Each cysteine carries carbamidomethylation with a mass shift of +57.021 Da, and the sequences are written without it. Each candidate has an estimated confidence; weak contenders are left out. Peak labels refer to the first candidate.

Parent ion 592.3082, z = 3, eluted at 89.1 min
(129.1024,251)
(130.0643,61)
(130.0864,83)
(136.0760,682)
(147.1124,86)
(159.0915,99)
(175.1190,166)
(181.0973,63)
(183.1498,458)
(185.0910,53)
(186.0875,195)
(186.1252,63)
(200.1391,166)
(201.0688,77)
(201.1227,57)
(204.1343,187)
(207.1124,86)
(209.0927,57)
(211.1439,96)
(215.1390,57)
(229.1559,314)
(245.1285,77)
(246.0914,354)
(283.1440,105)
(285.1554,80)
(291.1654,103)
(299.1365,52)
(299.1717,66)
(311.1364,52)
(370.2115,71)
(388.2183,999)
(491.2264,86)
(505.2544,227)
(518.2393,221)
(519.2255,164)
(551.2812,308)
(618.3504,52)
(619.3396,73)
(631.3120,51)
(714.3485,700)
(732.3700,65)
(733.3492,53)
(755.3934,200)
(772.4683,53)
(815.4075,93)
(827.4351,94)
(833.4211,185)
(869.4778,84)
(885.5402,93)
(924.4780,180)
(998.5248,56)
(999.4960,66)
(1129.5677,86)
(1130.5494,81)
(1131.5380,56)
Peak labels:
129.1024 → y1-18
130.0864 → y1-17
136.0760 → Imm-Y
147.1124 → y1
183.1498 → internal-PI-28
185.0910 → internal-PS
186.1252 → y2-18
204.1343 → y2
209.0927 → b2-17
211.1439 → internal-PI
215.1390 → internal-IT
245.1285 → internal-PF
283.1440 → internal-FY-28
291.1654 → y3
311.1364 → internal-FY
370.2115 → y4-18
388.2183 → y4
518.2393 → b4-18
519.2255 → b4-17
551.2812 → y5
714.3485 → y6
732.3700 → b6-18
733.3492 → b6-17
815.4075 → y14-17^2
827.4351 → y7
833.4211 → b7-18
924.4780 → y8
Peptide candidates: {"QPFYITTPIYYPSGK": "secure, 99%"}
Monoisotopic mass: 1773.8978 Da; Precursor mass error: +2.8 ppm; Explained intensity: 64%; Cleavages seen: 8 of 14; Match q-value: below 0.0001; Protein match: Methionine--tRNA ligase (metG, A0AAX1K2M5); Protein positions: 5-19; Measured neutral mass: 1773.903 Da

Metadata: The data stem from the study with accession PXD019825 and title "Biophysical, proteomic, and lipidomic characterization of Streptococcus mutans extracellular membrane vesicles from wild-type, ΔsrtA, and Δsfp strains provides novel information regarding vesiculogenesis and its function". Taxon: Streptococcus mutans serotype C. Sample conditions: material: cytoplasmic membrane; medium: Terleckyj defined medium; genotype: srtA deletion. Enzyme: trypsin. The instrument used was Q Exactive HF.